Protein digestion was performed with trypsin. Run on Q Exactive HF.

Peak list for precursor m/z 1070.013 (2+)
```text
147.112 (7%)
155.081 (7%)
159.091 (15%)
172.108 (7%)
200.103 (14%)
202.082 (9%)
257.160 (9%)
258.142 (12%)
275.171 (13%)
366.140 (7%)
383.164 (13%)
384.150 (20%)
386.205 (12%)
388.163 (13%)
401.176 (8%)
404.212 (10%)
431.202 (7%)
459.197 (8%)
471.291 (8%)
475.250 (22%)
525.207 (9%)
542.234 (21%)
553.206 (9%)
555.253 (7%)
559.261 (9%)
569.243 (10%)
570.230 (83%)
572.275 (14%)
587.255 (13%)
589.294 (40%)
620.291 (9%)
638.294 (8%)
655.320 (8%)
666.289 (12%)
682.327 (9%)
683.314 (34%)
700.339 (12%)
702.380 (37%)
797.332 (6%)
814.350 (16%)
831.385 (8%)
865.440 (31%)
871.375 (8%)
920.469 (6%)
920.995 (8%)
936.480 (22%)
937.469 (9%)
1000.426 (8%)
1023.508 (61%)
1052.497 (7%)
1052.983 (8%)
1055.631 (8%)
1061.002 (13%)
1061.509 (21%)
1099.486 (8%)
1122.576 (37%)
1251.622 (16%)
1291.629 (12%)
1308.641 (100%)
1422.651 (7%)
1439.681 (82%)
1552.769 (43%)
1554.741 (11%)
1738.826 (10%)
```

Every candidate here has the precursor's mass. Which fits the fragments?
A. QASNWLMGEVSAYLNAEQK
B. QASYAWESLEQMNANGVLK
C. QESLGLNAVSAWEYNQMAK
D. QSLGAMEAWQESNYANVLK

A (QASNWLMGEVSAYLNAEQK). Matched b and y fragment ions: 20 for A, 2 for B, 1 for C and 2 for D.

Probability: 0.99
Fragment matches: {"y1": 147.11, "immonium W": 159.09, "a2": 172.11, "b2": 200.10, "internal SN": 202.08, "y2-H2O": 257.16, "y2-NH3": 258.14, "y2": 275.17, "b4-H2O": 383.16, "b4-NH3": 384.15, "y3-H2O": 386.21, "internal SNW": 388.16, "b4": 401.18, "y3": 404.21, "internal ASNW": 459.20, "y4": 475.25, "a5": 559.26, "b5-H2O": 569.24, "b5-NH3": 570.23, "b5": 587.26, "y5": 589.29, "b6-H2O": 682.33, "b6-NH3": 683.31, "b6": 700.34, "y6": 702.38, "b7-NH3": 814.35, "b7": 831.39, "y7": 865.44, "b8-NH3": 871.38, "y8": 936.48, "b9-NH3": 1000.43, "y9": 1023.51, "precursor-H2O 2+": 1061.00, "precursor-NH3 2+": 1061.51, "b10-NH3": 1099.49, "y10": 1122.58, "y11": 1251.62, "y12-NH3": 1291.63, "y12": 1308.64, "y13-NH3": 1422.65, "y13": 1439.68, "y14": 1552.77, "y15": 1738.83}